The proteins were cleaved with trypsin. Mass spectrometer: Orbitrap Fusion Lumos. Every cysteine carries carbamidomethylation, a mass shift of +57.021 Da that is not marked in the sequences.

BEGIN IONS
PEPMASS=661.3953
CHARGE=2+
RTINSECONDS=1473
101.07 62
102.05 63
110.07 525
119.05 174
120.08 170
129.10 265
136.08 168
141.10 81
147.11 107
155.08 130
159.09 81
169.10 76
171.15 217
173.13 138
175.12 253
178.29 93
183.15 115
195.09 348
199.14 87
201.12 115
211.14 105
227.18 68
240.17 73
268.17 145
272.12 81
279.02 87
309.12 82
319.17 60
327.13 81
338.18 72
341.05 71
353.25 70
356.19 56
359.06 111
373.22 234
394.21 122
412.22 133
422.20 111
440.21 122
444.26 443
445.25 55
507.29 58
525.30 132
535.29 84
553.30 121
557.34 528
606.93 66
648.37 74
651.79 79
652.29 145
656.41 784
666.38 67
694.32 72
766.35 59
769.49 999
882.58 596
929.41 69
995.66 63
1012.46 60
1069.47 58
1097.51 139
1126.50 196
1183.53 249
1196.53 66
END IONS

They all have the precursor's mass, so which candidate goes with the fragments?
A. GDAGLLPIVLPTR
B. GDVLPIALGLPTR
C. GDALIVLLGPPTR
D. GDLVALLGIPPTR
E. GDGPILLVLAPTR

Candidate E. Ion matches (b and y): 2 for A, 5 for B, 2 for C, 2 for D and 12 for E.

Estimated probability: 0.99
Peak annotations: int(AP-CO) 141.10 | int(GP) 155.08 | int(AP) 169.10 | y(1) 175.12 | int(PI-CO) 183.15 | int(PI) 211.14 | int(IL) 227.18 | int(GPI) 268.17 | b(4)-H2O 309.12 | b(4) 327.13 | y(3)-NH3 356.19 | y(3) 373.22 | a(5) 412.22 | b(5)-H2O 422.20 | b(5) 440.21 | y(4) 444.26 | a(6) 525.30 | b(6)-H2O 535.29 | b(6) 553.30 | y(5) 557.34 | b(7)-H2O 648.37 | y(6) 656.41 | b(7) 666.38 | y(7) 769.49 | y(8) 882.58 | y(9) 995.66